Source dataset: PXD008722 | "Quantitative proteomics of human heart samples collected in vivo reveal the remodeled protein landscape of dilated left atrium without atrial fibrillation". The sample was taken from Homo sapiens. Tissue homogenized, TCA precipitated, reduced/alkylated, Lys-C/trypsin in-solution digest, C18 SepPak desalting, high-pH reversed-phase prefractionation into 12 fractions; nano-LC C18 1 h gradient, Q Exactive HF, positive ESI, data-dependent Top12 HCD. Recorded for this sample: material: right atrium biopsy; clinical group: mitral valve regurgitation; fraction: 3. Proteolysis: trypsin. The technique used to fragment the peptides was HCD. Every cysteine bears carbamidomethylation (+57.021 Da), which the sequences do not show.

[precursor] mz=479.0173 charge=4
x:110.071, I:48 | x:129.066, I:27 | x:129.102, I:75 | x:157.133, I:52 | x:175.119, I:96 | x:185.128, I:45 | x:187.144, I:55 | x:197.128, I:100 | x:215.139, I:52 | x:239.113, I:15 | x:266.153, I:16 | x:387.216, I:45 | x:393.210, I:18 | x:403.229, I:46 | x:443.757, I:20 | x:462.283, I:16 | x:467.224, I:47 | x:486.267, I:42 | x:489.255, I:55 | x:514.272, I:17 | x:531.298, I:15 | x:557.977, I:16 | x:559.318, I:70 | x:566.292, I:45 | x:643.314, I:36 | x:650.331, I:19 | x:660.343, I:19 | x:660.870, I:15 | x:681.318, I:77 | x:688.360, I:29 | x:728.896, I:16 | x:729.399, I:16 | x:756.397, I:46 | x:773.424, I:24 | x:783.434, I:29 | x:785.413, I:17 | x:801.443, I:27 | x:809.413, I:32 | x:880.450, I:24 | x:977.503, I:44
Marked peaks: [(175.12, "y1"), (467.22, "y3"), (566.29, "y4"), (681.32, "y5"), (809.41, "y6"), (880.45, "y7"), (977.50, "y8"), (489.26, "y8 2+"), (728.90, "y12 2+"), (486.27, "y12 3+"), (403.23, "b7-H2O 2+"), (215.14, "a2"), (239.11, "internal HT"), (110.07, "Imm-H"), (729.40, "y12 2+ isotope")]
Top candidate: EITIHTKLPAKDVYER, secure
Formula: C86H141N23O26; Monoisotopic mass: 1912.0418 Da; Error: -0.9 ppm; Share of listed intensity explained: 44%; Bonds covered: 8 of 15; Source protein: Podocalyxin (PODXL, O00592); Location: 412-427; Species: Homo sapiens; Observed mass: 1912.040 Da; Residues the ladder does not order: E1-I4, H5-L8, Y14-E15
Probably mixed in: M[+15.9949]FVKGAPEGVIDR [z=3] - y5 559.32, b6 650.33, y6 688.36, y7 785.41